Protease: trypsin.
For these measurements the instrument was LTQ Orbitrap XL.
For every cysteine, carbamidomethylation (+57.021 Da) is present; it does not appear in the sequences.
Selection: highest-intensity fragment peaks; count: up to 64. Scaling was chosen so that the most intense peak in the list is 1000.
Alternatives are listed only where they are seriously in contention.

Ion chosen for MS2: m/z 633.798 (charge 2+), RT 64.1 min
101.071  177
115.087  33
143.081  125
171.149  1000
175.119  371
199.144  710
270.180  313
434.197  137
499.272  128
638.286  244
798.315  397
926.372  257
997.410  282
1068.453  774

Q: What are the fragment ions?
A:
y1	175.119
y4	434.197
y6	638.286
y7	798.315
y8	926.372
y9	997.410
y10	1068.453
b2	199.144
b3	270.180
a2	171.149
int(AA-CO)	115.087
int(AA)	143.081
imm. Q	101.071

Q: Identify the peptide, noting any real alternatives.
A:
  VVAAQCGFGSDR	99%

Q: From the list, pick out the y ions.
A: y1, y4, y6, y7, y8, y9 and y10.

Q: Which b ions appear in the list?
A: b2 and b3.

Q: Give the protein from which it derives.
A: Transcriptional regulator, AraC family (PP_5245, Q88CD6), residues 289 to 300.

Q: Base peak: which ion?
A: The peak at m/z 171.149 belongs to a2, i.e. the first 2 residues (VV), charge 1+, minus CO.